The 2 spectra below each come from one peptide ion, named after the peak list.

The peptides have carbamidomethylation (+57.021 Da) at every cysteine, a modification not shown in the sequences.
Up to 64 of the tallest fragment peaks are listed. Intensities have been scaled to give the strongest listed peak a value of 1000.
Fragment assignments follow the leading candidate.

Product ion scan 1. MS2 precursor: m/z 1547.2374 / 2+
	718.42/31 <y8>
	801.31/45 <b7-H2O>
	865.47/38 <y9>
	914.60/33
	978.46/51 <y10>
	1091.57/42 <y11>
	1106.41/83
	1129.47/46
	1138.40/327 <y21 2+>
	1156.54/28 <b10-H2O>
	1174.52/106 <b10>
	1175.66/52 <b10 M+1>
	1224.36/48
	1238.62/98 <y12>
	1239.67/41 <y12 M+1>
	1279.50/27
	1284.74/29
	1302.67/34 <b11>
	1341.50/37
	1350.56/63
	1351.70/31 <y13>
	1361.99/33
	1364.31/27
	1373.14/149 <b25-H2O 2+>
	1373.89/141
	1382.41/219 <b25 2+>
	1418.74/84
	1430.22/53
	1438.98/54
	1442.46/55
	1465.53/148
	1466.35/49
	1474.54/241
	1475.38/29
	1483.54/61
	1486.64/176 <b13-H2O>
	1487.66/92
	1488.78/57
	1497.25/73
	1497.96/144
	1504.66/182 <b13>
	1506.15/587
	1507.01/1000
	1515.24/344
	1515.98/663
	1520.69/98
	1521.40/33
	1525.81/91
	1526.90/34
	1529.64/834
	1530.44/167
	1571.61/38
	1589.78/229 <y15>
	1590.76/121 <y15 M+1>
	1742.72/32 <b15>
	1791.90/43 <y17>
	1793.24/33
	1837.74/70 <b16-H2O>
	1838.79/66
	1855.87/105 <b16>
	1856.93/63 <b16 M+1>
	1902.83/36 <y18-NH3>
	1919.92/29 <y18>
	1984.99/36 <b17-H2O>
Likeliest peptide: EELFQGDAFHQSDTHIFIIM[Oxidation]GASGDLAK
Match confidence: 99%
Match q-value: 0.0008

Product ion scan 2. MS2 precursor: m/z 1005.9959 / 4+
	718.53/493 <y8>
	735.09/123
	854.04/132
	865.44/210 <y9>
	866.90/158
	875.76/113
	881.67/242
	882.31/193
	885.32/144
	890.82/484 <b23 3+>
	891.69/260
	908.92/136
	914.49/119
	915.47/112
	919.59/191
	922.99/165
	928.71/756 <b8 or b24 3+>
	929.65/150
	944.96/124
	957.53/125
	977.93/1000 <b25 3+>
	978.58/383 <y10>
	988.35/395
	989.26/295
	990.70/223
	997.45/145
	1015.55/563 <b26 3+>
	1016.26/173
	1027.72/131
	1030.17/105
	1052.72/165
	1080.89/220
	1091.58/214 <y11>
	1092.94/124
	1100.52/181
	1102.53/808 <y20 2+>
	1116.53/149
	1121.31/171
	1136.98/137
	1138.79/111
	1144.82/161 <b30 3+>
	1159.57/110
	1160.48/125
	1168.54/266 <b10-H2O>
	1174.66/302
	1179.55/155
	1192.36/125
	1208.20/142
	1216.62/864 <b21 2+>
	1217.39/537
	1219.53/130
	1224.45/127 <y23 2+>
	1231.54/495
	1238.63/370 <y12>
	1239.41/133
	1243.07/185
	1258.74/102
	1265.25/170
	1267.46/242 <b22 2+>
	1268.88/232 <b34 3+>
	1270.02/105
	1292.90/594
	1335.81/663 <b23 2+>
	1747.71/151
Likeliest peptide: TQVCGILREELFQGDAFHQSDTHIFIIM[Oxidation]GASGDLAK
Match confidence: 99%
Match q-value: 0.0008

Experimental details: organism=Homo sapiens. Sample details: strain: HEK293T; material: Flag-immunopurified G6PD from cells; genotype: wild-type G6PD; extract: in-gel trypsin digest of G6PD band. Peptides were generated by digestion with trypsin. The measurements used LTQ Orbitrap as the mass spectrometer and CID for fragmentation. Fragment masses are of low resolution, good to about 0.5 m/z.